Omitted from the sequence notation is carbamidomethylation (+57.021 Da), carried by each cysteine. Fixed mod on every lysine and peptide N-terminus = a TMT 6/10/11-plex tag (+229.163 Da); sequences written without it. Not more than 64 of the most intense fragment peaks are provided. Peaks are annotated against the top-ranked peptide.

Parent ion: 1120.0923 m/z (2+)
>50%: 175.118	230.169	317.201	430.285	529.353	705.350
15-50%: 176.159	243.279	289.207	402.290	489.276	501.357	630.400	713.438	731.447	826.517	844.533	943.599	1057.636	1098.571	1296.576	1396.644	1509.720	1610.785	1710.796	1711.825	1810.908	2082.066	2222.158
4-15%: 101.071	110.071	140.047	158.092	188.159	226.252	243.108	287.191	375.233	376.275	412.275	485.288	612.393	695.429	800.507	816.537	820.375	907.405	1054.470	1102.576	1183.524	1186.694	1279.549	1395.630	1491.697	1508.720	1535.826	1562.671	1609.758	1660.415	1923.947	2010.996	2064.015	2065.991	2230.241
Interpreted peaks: 705.350 [y6], 230.169 [whole tag], 529.353 [b3], 430.285 [b2], 317.201 [b1], 175.118 [y1], 731.447 [b5], 630.400 [b4], 844.533 [b6], 402.290 [a2], 943.599 [b7], 489.276 [y4], 1296.576 [y11], 713.438 [b5-H2O], 501.357 [a3], 289.207 [a1], 826.517 [b6-H2O], 1057.636 [b8], 158.092 [y1-NH3], 1508.720 [y13], 101.071 [imm. Q], 1054.470 [y9], 243.108 [internal NQ], 375.233 [y3], 412.275 [b2-H2O], 907.405 [y8], 612.393 [b4-H2O], 816.537 [a6], 820.375 [y7], 1279.549 [y11-NH3], 1491.697 [y13-NH3]
ID: SLVTTLVNQFSDSENSIR 0.99
Molecular formula: C93[13C]4H160N25[15N]O34 | Calculated mass: 2238.1695 Da | Error: +0.3 ppm | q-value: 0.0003 | Protein match: Uncharacterized protein (NEMVEDRAFT_v1g207973, A7S7G4) | Residues: 91-108 | Observed mass: 2238.170 Da | Residues the ladder does not order: S13-E14, S16-I17

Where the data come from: Taxonomy: Nematostella vectensis. The sample: material: decellularized mesoglea (extracellular matrix). For digestion, trypsin was used. Data were collected on Q Exactive.